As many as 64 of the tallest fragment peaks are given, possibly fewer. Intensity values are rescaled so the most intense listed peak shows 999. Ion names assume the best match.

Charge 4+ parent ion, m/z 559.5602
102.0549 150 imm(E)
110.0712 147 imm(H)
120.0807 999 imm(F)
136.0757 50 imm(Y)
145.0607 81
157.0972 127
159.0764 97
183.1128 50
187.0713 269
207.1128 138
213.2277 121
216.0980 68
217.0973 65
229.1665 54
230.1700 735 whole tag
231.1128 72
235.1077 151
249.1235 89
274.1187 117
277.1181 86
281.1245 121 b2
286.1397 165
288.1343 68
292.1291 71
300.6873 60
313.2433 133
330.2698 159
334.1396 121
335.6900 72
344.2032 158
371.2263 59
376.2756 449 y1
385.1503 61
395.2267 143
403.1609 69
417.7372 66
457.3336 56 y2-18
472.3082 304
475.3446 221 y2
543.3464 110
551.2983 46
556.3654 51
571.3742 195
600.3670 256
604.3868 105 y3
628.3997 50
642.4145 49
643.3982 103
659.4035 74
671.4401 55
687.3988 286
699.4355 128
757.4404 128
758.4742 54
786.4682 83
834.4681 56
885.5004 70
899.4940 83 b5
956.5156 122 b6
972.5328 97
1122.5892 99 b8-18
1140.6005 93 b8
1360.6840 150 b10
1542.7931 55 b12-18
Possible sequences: {"(ac)-THFNK(tmt)GPSYGLSAEVK(tmt)": "99%"}
PTMs: acetylation on the N-terminus, a TMT 6/10/11-plex tag on K5 and a TMT 6/10/11-plex tag on K16
Share of listed intensity explained: 41%
Protein match: Calponin-3 (CNN3, Q15417)
Protein positions: 2-17
Protein's organism: Homo sapiens
Observed mass: 2234.212 Da

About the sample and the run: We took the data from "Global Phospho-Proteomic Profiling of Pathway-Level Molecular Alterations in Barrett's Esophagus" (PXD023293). Taxon: Homo sapiens. Recorded for this sample: material: esophageal biopsy; multiplexed: Barrett's esophagus, paired adjacent normal and non-Barrett's control biopsies. Enzymatic digestion was performed using trypsin. Instrument: Q Exactive HF-X. These are deconvoluted peaks, so an ion of higher charge, the precursor included, can appear at its 1+ m/z.